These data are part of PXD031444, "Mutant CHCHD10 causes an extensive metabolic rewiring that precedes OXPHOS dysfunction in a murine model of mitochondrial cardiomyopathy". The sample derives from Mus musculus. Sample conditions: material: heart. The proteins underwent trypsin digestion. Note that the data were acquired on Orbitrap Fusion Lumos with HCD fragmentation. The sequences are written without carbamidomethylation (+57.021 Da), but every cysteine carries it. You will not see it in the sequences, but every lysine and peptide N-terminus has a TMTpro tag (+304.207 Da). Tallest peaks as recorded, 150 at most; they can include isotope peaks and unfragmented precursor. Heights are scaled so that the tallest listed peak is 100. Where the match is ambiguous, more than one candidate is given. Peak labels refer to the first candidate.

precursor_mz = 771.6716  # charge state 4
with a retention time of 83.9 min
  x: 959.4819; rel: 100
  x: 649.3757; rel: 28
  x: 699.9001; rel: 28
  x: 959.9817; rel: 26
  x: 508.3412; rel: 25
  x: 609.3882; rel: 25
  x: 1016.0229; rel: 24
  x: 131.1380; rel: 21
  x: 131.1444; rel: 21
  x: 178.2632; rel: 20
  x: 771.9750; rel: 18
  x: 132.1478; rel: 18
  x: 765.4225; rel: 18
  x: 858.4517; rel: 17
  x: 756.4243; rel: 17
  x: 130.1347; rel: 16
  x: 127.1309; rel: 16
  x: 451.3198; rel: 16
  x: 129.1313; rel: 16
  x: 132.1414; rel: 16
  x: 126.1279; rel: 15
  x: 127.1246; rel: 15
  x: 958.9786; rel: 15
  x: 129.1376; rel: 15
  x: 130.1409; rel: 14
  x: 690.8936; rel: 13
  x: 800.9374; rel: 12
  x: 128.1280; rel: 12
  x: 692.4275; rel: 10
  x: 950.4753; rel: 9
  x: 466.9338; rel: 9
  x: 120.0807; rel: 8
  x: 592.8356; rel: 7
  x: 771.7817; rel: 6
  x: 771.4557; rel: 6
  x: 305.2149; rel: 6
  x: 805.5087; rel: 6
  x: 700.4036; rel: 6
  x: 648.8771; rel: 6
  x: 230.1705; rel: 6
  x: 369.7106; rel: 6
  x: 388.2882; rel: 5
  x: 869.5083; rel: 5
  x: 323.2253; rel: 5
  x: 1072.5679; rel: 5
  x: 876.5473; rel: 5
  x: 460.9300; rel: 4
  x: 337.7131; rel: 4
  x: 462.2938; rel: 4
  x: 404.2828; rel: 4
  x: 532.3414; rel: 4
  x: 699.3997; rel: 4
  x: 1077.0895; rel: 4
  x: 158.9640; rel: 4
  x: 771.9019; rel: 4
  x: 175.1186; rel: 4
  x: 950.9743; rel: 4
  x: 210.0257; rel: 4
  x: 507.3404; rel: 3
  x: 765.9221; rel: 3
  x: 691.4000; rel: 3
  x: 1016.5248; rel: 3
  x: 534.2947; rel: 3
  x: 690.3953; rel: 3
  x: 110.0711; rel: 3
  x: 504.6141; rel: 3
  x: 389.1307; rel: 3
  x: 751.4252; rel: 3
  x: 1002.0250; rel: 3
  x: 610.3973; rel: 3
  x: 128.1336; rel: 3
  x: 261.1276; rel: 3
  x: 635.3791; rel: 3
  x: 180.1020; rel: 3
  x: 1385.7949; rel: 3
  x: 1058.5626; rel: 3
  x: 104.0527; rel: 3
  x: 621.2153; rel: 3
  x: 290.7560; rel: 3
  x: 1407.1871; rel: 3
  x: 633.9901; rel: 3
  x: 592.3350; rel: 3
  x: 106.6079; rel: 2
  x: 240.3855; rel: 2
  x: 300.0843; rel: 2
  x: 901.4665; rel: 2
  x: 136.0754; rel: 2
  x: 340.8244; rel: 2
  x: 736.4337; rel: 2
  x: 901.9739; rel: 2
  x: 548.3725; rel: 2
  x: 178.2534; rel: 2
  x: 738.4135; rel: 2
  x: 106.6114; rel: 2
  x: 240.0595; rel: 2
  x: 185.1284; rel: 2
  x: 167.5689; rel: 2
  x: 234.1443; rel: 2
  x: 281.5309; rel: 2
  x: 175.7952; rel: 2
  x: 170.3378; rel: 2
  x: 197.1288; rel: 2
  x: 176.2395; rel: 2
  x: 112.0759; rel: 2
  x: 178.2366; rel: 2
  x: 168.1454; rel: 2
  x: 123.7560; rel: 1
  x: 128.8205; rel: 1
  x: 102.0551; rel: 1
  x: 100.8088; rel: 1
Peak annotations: y1+ +K at 451.3198 | y2+ +G at 508.3412 | y3+ +T at 609.3882 | y4+ +M(+15.99) at 756.4243 | y5+ +L at 869.5083 | b3++ +KAD at 462.2938 | b5++ +CT at 592.8356 | b6++ +I at 649.3757 | b7++ +T at 699.9001 | b8++ +M at 765.4225 | b9++ +A at 800.9374 | b10++ +D at 858.4517 | b12++ +SD at 959.4819 | b13++ +L at 1016.0229 | b14++ +L at 1072.5679 | y4-CH4SO+ at 692.4275 | y4-H2O+ at 738.4135 | y4-H2O++ at 369.7106 | y5-CH4SO+ at 805.5087 | y6-CH4SO+ at 876.5473 | b7-H2O++ at 690.8936 | b12-H2O++ at 950.4753 | internal-LA at 185.1284 | internal-LM(+15.99) at 261.1276 | internal-ADSD at 389.1307 | imm M at 104.0527 | intact tag at 305.2149 | reporter ion at 126.1279 | reporter ion at 127.1246 | reporter ion at 127.1309 | reporter ion at 128.1280 | reporter ion at 128.1336 | reporter ion at 129.1313 | reporter ion at 129.1376 | reporter ion at 130.1347 | reporter ion at 130.1409 | reporter ion at 131.1380 | reporter ion at 131.1444 | reporter ion at 132.1414 | reporter ion at 132.1478 | y3+ isotope at 610.3973 | b7-H2O++ isotope at 691.4000 | b7++ isotope at 700.4036 | b8++ isotope at 765.9221 | b12-H2O++ isotope at 950.9743 | b12++ isotope at 959.9817 | b13++ isotope at 1016.5248
Top candidate: KADCTITMADSDLLALM(+15.99)TGK (99%)
PTMs: oxidation on M17
Formula: C113[13C]21H230N26[15N]6O42S3
Precursor error: +1.3 ppm
Bond coverage: 15 of 19
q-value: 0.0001
Protein match: Sterol carrier protein 2 (Scp2, P32020)
Location: 492-511
Taxon: Mus musculus
Precursor neutral mass: 3082.657 Da